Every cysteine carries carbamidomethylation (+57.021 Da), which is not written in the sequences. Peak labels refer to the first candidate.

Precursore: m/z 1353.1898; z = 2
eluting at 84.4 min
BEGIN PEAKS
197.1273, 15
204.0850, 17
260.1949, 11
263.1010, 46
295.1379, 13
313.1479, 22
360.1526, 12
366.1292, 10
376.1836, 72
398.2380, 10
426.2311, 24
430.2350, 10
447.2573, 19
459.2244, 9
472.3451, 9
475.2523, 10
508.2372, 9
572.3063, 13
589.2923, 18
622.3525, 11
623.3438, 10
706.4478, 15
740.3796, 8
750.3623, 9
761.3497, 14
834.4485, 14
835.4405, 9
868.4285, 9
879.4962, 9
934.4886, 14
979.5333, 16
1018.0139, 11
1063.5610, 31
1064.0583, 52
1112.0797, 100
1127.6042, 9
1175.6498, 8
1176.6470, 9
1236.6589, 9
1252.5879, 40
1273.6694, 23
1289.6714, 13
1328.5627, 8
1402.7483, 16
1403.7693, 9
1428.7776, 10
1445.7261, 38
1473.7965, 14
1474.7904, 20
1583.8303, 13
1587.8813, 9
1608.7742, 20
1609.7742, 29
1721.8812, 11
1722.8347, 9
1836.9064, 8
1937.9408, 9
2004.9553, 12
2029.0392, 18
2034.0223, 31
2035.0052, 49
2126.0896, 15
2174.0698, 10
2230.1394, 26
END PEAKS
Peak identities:
y2 260.1949
b2 263.1010
b3 376.1836
a4 447.2573
y4 472.3451
b4 475.2523
b5 572.3063
y6 706.4478
y9 979.5333
y18++ 1018.0139
y11 1273.6694
y13 1445.7261
y14 1608.7742
y14 isotope 1609.7742
y15 1721.8812
y16 1836.9064
y17 1937.9408
y18 2035.0052
Candidates, best first:
1) FDLVPVPTN[Deamidated]LYGDFFTGDAYVILK [0.95]
Modifications: deamidation on N9
Error: -1.0 ppm
Share of listed intensity explained: 35%
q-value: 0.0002
Protein match: Gelsolin (GSN, P06396)
Location: 76-99
Protein's organism: Homo sapiens
Residues whose order the peaks leave open: F1-D2, G12-D13, T16-D18, A19-Y20, V21-I22, L23-K24

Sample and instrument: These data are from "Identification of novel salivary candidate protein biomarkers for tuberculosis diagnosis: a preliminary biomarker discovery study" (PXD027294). organism=Homo sapiens. Saliva from people presenting with symptoms suggestive of tuberculosis was profiled by label-free shotgun proteomics to find candidate diagnostic protein biomarkers. Eleven confirmed TB cases were age-matched with eleven patients with other respiratory diseases, and pooled TB and non-TB samples were also run. Sample details: material: saliva. Peptides were produced with trypsin as the protease. Spectra from Q Exactive, fragmentation method HCD.